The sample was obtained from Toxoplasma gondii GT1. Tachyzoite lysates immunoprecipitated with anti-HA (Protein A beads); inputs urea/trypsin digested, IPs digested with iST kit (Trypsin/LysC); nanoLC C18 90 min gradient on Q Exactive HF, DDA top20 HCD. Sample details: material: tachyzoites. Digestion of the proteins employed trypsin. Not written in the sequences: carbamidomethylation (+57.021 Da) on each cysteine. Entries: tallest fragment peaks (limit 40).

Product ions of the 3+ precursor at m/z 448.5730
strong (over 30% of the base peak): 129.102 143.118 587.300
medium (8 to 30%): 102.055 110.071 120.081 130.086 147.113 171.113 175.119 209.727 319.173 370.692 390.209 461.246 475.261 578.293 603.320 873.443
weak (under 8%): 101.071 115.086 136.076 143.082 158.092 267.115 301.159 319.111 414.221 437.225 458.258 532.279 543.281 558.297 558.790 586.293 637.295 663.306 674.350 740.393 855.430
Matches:
* GLGSRPLGSAEGSR, probability 90%
PTMs: none | Chemical formula: C54H94N20O20 | Calculated monoisotopic mass: 1342.6953 Da | Error: +1.4 ppm | Intensity explained: 52% | Source protein: Trichohyalin (TGGT1_225200, S7UX20) | Protein positions: 1273-1286 | Taxon: Toxoplasma gondii | Stretches of unproven order: G1-L2, S4-R5, P6-L7, G8-E11, G12-S13
Identified fragments: 102.055 Imm-E; 143.118 a2; 158.092 y1-NH3; 171.113 b2; 175.119 y1; 301.159 y3-H2O; 319.173 y3; 437.225 y9++; 558.790 y11++; 578.293 y12-H2O++; 587.300 y12++; 663.306 y7; 855.430 y9-H2O; 873.443 y9